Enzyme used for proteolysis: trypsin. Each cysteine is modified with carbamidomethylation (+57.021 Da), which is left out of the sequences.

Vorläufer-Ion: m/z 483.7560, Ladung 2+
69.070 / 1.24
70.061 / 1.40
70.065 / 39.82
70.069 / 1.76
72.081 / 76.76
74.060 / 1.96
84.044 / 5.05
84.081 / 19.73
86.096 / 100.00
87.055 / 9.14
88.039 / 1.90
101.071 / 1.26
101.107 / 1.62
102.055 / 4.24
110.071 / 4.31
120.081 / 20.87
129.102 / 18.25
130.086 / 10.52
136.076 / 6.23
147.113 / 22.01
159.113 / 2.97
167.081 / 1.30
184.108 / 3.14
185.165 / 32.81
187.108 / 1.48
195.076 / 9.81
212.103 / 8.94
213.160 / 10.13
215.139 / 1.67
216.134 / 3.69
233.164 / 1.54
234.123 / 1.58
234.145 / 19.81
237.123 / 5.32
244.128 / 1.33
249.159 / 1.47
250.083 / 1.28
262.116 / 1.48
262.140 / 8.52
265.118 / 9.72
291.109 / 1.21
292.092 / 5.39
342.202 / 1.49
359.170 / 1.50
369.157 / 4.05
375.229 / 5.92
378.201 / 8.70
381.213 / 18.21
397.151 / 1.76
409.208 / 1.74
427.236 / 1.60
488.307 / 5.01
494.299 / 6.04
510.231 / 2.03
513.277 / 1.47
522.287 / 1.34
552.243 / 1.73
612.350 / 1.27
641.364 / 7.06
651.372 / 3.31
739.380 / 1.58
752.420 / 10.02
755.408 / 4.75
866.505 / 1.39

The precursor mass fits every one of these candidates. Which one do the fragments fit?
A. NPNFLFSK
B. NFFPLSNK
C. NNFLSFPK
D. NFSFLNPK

Answer A: NPNFLFSK.

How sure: very strong
Assigned peaks: 70.065 imm(P); 84.081 imm(K-NH3); 86.096 imm(L/I); 87.055 a1+; 101.107 imm(K); 120.081 imm(F); 129.102 y1-H2O+; 130.086 y1-NH3+; 147.113 y1+; 184.108 a2+; 195.076 b2-NH3+; 212.103 b2+; 216.134 y2-H2O+; 234.145 y2+; 359.170 int PNF; 381.213 y3+; 494.299 y4+; 641.364 y5+; 755.408 y6+